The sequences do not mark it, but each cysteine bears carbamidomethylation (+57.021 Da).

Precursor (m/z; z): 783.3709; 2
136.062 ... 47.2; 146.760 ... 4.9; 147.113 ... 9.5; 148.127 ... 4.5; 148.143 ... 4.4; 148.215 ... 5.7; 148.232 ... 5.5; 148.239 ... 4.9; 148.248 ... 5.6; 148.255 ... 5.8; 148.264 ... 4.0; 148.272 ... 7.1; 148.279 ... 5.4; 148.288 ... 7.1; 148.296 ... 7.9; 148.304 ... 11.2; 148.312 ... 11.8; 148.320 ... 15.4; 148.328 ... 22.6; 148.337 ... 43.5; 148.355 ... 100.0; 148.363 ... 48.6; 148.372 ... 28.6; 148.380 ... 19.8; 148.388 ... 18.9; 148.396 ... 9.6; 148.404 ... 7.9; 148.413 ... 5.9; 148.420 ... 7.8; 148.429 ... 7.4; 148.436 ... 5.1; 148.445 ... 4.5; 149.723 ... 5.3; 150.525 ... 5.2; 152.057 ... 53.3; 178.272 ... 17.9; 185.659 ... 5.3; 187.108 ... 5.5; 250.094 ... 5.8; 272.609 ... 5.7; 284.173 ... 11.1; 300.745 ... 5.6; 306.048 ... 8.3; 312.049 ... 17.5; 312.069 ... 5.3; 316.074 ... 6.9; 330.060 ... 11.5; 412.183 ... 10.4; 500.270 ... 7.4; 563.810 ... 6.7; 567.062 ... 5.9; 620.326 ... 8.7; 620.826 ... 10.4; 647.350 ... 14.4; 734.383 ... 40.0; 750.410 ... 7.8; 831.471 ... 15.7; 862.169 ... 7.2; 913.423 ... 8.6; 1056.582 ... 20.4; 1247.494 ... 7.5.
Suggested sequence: IDNS[Phospho]PQAISYLHK, probability 0.99
Mods: phosphorylation on S4; Calculated mass: 1564.7287 Da
Fragment annotation:
136.062 ... 47.2 = unknown; 146.760 ... 4.9 = unknown; 147.113 ... 9.5 = y_1; 148.127 ... 4.5 = unknown; 148.143 ... 4.4 = unknown; 148.215 ... 5.7 = unknown; 148.232 ... 5.5 = unknown; 148.239 ... 4.9 = unknown; 148.248 ... 5.6 = unknown; 148.255 ... 5.8 = unknown; 148.264 ... 4.0 = unknown; 148.272 ... 7.1 = unknown; 148.279 ... 5.4 = unknown; 148.288 ... 7.1 = unknown; 148.296 ... 7.9 = unknown; 148.304 ... 11.2 = unknown; 148.312 ... 11.8 = unknown; 148.320 ... 15.4 = unknown; 148.328 ... 22.6 = unknown; 148.337 ... 43.5 = unknown; 148.355 ... 100.0 = unknown; 148.363 ... 48.6 = unknown; 148.372 ... 28.6 = unknown; 148.380 ... 19.8 = unknown; 148.388 ... 18.9 = unknown; 148.396 ... 9.6 = unknown; 148.404 ... 7.9 = unknown; 148.413 ... 5.9 = unknown; 148.420 ... 7.8 = unknown; 148.429 ... 7.4 = unknown; 148.436 ... 5.1 = unknown; 148.445 ... 4.5 = unknown; 149.723 ... 5.3 = unknown; 150.525 ... 5.2 = unknown; 152.057 ... 53.3 = unknown; 178.272 ... 17.9 = unknown; 185.659 ... 5.3 = unknown; 187.108 ... 5.5 = unknown; 250.094 ... 5.8 = unknown; 272.609 ... 5.7 = unknown; 284.173 ... 11.1 = y_2; 300.745 ... 5.6 = unknown; 306.048 ... 8.3 = unknown; 312.049 ... 17.5 = unknown; 312.069 ... 5.3 = unknown; 316.074 ... 6.9 = unknown; 330.060 ... 11.5 = unknown; 412.183 ... 10.4 = b_4-H3PO4; 500.270 ... 7.4 = unknown; 563.810 ... 6.7 = unknown; 567.062 ... 5.9 = unknown; 620.326 ... 8.7 = y_11-H3PO4(2+); 620.826 ... 10.4 = y_11-H3PO4(2+) iso1; 647.350 ... 14.4 = y_5; 734.383 ... 40.0 = precursor-H3PO4(2+); 750.410 ... 7.8 = unknown; 831.471 ... 15.7 = y_7; 862.169 ... 7.2 = unknown; 913.423 ... 8.6 = unknown; 1056.582 ... 20.4 = y_9; 1247.494 ... 7.5 = unknown.

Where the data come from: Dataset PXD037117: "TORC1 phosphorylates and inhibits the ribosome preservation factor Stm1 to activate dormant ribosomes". Species in the dataset: Saccharomyces cerevisiae and Homo sapiens. Experimental condition: extract: phosphopeptides (Fe(III)-IMAC enrichment). What were the spectra measured on? Orbitrap Fusion Lumos.